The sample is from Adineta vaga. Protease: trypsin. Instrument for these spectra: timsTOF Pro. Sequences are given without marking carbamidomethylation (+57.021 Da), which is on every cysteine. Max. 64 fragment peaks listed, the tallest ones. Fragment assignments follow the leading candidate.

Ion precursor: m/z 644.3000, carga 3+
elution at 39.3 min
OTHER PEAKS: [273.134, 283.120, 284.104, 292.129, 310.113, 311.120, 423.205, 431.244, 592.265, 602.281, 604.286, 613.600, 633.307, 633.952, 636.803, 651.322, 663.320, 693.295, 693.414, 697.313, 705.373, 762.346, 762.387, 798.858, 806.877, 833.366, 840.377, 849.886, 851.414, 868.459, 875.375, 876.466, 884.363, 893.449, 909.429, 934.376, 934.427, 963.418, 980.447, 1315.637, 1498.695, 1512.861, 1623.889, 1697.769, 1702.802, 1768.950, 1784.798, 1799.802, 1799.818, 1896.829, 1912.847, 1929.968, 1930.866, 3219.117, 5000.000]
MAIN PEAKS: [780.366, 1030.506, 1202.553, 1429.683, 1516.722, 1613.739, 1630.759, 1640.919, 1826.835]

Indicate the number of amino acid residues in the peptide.
Length: 16 residues.

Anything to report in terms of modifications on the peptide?
None to report.

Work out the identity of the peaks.
651.322 → y5
780.366 → y6
893.449 → y7
1030.506 → y8
1202.553 → y10
1315.637 → y11
1429.683 → y12
1516.722 → y13
1630.759 → y14
762.346 → y6-H2O
1498.695 → y13-H2O
1613.739 → y14-NH3
806.877 → y14-H2O(2+)
1799.802 → y15-NH3
283.120 → b2-H2O
284.104 → b2-NH3
884.363 → b8-NH3
273.134 → a2
310.113 → internal GDH

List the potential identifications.
NWNSNLGDHIEYGQQR
Confidence: 99%

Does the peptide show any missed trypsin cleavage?
Zero missed sites.

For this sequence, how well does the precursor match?
The calculated value is m/z 644.2979, and the resulting error is +3.3 ppm.

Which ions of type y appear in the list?
y5, y6, y7, y8, y10, y11, y12, y13 and y14.